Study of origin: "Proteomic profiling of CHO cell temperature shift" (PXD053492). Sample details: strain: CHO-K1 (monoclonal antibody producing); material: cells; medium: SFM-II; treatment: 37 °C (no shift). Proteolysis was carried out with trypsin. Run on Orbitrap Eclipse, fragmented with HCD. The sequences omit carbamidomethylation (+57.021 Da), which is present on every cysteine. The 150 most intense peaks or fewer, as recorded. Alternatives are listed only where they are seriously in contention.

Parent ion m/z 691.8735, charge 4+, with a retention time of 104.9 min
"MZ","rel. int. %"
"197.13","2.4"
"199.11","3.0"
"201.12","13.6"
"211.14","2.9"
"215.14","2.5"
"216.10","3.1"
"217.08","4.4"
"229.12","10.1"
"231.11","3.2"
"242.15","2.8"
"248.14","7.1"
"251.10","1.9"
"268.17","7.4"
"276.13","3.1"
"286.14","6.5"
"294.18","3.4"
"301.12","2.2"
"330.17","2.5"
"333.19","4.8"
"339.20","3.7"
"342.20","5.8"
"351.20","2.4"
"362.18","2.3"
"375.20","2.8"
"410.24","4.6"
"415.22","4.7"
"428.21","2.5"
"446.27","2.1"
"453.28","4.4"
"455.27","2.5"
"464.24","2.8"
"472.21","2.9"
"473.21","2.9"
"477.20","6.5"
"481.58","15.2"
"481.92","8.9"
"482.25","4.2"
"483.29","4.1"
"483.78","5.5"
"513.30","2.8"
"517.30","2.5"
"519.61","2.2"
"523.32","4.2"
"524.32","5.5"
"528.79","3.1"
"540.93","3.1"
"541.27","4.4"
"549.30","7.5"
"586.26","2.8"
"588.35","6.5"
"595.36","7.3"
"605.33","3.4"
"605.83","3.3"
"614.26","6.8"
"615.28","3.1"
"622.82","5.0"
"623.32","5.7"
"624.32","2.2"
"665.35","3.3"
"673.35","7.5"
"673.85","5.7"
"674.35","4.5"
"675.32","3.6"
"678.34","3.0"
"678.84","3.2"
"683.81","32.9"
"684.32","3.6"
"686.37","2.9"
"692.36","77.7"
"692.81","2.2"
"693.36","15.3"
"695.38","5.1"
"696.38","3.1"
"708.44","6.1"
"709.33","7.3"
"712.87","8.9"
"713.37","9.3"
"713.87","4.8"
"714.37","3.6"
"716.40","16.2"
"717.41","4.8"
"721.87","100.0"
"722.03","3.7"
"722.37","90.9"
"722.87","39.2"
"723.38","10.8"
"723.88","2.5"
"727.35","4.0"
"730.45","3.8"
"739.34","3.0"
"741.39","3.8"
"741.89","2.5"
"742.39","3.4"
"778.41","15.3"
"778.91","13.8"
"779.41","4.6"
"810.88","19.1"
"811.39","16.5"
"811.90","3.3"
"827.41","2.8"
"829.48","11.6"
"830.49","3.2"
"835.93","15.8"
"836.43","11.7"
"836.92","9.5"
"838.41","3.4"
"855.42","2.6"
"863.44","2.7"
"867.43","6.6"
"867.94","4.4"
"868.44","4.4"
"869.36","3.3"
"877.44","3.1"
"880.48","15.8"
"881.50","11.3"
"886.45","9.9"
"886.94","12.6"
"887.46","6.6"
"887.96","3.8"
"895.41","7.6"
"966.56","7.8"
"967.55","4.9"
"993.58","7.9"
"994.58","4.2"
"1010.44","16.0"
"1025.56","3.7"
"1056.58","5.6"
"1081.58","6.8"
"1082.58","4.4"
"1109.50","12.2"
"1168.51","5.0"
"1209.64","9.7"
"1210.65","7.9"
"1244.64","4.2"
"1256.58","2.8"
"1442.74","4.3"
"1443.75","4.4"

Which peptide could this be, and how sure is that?
GKPAVAALGDLTDLPTYDHIQAALASR (probable)

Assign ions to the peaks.
m/z 197.13: int(LT-H2O)
m/z 199.11: int(PT)
m/z 201.12: int(DL-CO)
m/z 211.14: int(LP)
m/z 215.14: int(LT)
m/z 217.08: int(TD)
m/z 229.12: int(DL)
m/z 242.15: int(IQ)
m/z 268.17: int(PAV)
m/z 286.14: int(LGD)
m/z 333.19: y3
m/z 339.20: int(PAVA)
m/z 410.24: int(PAVAA)
m/z 446.27: y4
m/z 453.28: b5
m/z 477.20: int(PTYD)
m/z 481.58: y13³⁺
m/z 481.92: y13³⁺+i
m/z 483.78: y9²⁺
m/z 517.30: y5
m/z 523.32: int(PAVAAL)
m/z 524.32: b6
m/z 588.35: y6
m/z 595.36: b7
m/z 605.33: b13²⁺
m/z 605.83: b13²⁺+i
m/z 614.26: int(PTYDH)
m/z 622.82: y11²⁺
m/z 623.32: y11²⁺+i
m/z 673.35: y12²⁺
m/z 673.85: y12²⁺+i
m/z 674.35: y12²⁺+2i
m/z 708.44: b8
m/z 712.87: y13-H2O²⁺
m/z 713.37: y13-NH3²⁺
m/z 716.40: y7
m/z 717.41: y7+i
m/z 721.87: y13²⁺
m/z 722.37: y13²⁺+i
m/z 722.87: y13²⁺+2i
m/z 723.38: y13²⁺+3i
m/z 778.41: y14²⁺
m/z 778.91: y14²⁺+i
m/z 779.41: y14²⁺+2i
m/z 827.41: y15-NH3²⁺
m/z 829.48: y8
m/z 830.49: y8+i
m/z 835.93: y15²⁺
m/z 836.43: y15²⁺+i
m/z 877.44: y16-H2O²⁺
m/z 880.48: b10
m/z 886.45: y16²⁺
m/z 966.56: y9
m/z 993.58: b11
m/z 994.58: b11+i
m/z 1081.58: y10
m/z 1082.58: y10+i
m/z 1209.64: b13
m/z 1210.65: b13+i
m/z 1244.64: y11
m/z 1442.74: y13
m/z 1443.75: y13+i

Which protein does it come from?
Mitochondrial-processing peptidase subunit alpha (Pmpca, A0A8C2QE55), residues 486 to 512 (not unique: other genes encoding it, 1).